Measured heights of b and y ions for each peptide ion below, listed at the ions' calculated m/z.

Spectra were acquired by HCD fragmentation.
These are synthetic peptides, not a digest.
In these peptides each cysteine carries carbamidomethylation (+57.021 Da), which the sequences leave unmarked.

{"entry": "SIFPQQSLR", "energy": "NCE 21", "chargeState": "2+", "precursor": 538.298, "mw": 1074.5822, "moz": [201.123, 348.192, 364.706, 375.235, 438.240, 503.294, 631.352, 728.405, 875.473], "intensity": [26, 19, 38, 1, 100, 2, 2, 67, 32], "ion": ["b2", "b3", "y6 2+", "y3", "y7 2+", "y4", "y5", "y6", "y7"]}

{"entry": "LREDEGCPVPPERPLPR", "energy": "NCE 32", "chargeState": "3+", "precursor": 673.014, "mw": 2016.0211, "moz": [175.119, 270.192, 272.172, 319.708, 350.667, 399.235, 430.682, 432.756, 479.208, 481.283, 482.309, 514.262, 579.343, 638.410, 643.305, 687.869, 700.326, 752.390, 768.367, 809.904, 860.357, 864.505, 873.436, 874.425, 921.962, 957.409, 961.558, 1056.478], "intensity": [47, 10, 10, 31, 5, 6, 11, 8, 6, 79, 30, 41, 36, 5, 22, 41, 25, 48, 6, 25, 100, 6, 6, 47, 9, 7, 50, 32], "ion": ["y1", "b2", "y2", "y5 2+", "b6 2+", "b3", "b7 2+", "y7 2+", "b8 2+", "y8 2+", "y4", "b4", "y10 2+", "y5", "b5", "y12 2+", "b6", "y13 2+", "b13 2+", "y14 2+", "b7", "y7", "b15 2+", "y15 2+", "b16 2+", "b8", "y8", "b9"]}

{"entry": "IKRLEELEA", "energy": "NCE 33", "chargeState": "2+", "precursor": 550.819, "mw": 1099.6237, "moz": [219.098, 242.186, 320.711, 332.182, 385.232, 398.287, 441.774, 494.277, 506.295, 511.371, 640.414, 769.457, 859.452, 882.541, 987.547, 1011.583], "intensity": [8, 4, 3, 3, 21, 8, 45, 6, 33, 4, 26, 100, 13, 60, 6, 14], "ion": ["y2", "b2", "b5 2+", "y3", "b6 2+", "b3", "b7 2+", "y8 2+", "b8 2+", "b4", "b5", "b6", "y7", "b7", "y8", "b8"]}

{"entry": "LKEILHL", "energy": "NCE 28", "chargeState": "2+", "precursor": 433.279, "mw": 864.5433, "moz": [132.102, 242.186, 269.161, 367.732, 371.229, 376.737, 382.245, 484.313, 495.329, 624.372, 734.456, 752.466], "intensity": [59, 24, 49, 21, 11, 68, 19, 9, 13, 100, 9, 36], "ion": ["y1", "b2", "y2", "b6 2+", "b3", "y6 2+", "y3", "b4", "y4", "y5", "b6", "y6"]}

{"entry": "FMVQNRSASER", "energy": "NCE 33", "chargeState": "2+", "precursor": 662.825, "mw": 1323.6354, "moz": [175.119, 279.116, 549.263, 1150.531], "intensity": [100, 71, 29, 29], "ion": ["y1", "b2", "y5", "b10"]}

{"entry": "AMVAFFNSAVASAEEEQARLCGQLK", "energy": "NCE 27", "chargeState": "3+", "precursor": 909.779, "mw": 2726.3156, "moz": [147.113, 203.085, 260.197, 302.153, 303.157, 373.190, 445.277, 520.259, 605.308, 666.340, 667.327, 718.392, 730.862, 766.380, 809.896, 845.415, 868.402, 894.949, 930.468, 945.530, 973.984, 1031.005, 1073.588, 1104.539, 1178.073, 1202.631, 1213.592, 1263.126, 1331.674, 1460.716, 1531.753, 1618.785, 1689.823], "intensity": [8, 88, 5, 100, 15, 50, 8, 20, 5, 5, 10, 2, 2, 8, 22, 58, 5, 45, 38, 5, 52, 95, 5, 90, 67, 8, 52, 20, 5, 5, 2, 2, 10], "ion": ["y1", "b2", "y2", "b3", "y5 2+", "b4", "y4", "b5", "y5", "y11 2+", "b6", "y6", "y12 2+", "y13 2+", "y14 2+", "y15 2+", "b8", "y16 2+", "y17 2+", "y8", "y18 2+", "y19 2+", "y9", "y20 2+", "y21 2+", "y10", "y22 2+", "y23 2+", "y11", "y12", "y13", "y14", "y15"]}

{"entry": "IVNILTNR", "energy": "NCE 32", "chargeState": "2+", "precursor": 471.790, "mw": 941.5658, "moz": [175.119, 213.160, 289.162, 327.203, 390.210, 440.287, 503.294, 616.378, 730.421, 829.489], "intensity": [4, 17, 2, 15, 14, 2, 36, 19, 100, 16], "ion": ["y1", "b2", "y2", "b3", "y3", "b4", "y4", "y5", "y6", "y7"]}

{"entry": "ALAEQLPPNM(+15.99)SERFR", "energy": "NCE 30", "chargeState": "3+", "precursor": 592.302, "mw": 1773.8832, "moz": [175.119, 185.128, 256.166, 385.208, 478.288, 513.267, 526.751, 575.277, 626.351, 631.819, 694.363, 695.848, 760.370, 795.888], "intensity": [2, 29, 11, 4, 1, 5, 7, 100, 3, 25, 1, 25, 21, 48], "ion": ["y1", "b2", "b3", "b4", "y3", "b5", "y8 2+", "y9 2+", "b6", "y10 2+", "y5", "y11 2+", "y12 2+", "y13 2+"]}

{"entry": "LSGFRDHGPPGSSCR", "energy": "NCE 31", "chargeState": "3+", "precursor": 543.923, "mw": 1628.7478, "moz": [175.119, 201.123, 332.148, 380.674, 407.204, 409.185, 435.714, 477.714, 484.241, 509.214, 532.767, 561.278, 566.235, 613.278, 663.288, 676.341, 686.812, 715.323, 758.839, 760.341, 813.400, 817.362, 870.422, 954.421], "intensity": [4, 8, 15, 65, 9, 6, 46, 3, 28, 4, 2, 2, 15, 4, 100, 8, 4, 45, 73, 15, 16, 9, 32, 4], "ion": ["y1", "b2", "y6 2+", "y7 2+", "b7 2+", "y8 2+", "b8 2+", "y9 2+", "b9 2+", "y4", "b10 2+", "b11 2+", "y5", "y11 2+", "y6", "b6", "y12 2+", "y13 2+", "y14 2+", "y7", "b7", "y8", "b8", "y9"]}